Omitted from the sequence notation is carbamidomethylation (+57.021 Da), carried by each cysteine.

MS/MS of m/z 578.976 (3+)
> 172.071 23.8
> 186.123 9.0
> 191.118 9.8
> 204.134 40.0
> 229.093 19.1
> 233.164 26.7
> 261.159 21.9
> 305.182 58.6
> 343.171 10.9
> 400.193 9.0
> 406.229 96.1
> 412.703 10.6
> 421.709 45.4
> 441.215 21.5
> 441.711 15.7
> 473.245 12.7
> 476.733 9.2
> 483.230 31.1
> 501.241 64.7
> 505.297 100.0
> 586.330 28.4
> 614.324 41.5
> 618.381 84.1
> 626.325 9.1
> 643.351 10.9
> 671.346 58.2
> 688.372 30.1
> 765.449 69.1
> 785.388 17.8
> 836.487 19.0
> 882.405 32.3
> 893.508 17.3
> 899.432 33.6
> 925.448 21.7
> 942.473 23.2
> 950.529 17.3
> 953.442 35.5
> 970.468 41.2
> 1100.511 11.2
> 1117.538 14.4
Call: RGEGTLGNGGAFLVTTGK
Chance of being right: 99%
Mods: none
Calculated monoisotopic mass: 1733.9060 Da
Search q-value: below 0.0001
Protein match: Phosphoenolpyruvate carboxykinase (ATP) (pckA, Q5LVJ2)
Location: 39-56
Species: Ruegeria pomeroyi
Neutral mass: 1733.906 Da
Residues whose order the peaks leave open: R1-E3, G17-K18
Fragment ions: 172.071: int GN | 186.123: y2-H2O | 204.134: y2 | 229.093: int GNG | 233.164: int FL-CO | 261.159: int FL | 305.182: y3 | 343.171: b3 | 400.193: b4 | 406.229: y4 | 412.703: b9-H2O++ | 421.709: b9++ | 441.215: b10-H2O++ | 441.711: b10-NH3++ | 473.245: a5 | 476.733: b11-H2O++ | 483.230: b5-H2O | 501.241: b5 | 505.297: y5 | 586.330: a6 | 614.324: b6 | 618.381: y6 | 643.351: a7 | 671.346: b7 | 765.449: y7 | 785.388: b8 | 836.487: y8 | 882.405: b10-NH3 | 893.508: y9 | 899.432: b10 | 942.473: a11 | 950.529: y10 | 953.442: b11-NH3 | 970.468: b11 | 1100.511: b12-NH3 | 1117.538: b12

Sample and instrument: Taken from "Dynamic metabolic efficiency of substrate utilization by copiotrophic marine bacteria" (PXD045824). The study covers Alteromonas macleodii and Ruegeria pomeroyi DSS-3. Sample conditions: strain: DSS-3; material: cells; medium: acetate. For digestion, trypsin was used. Spectrometer: Orbitrap Fusion.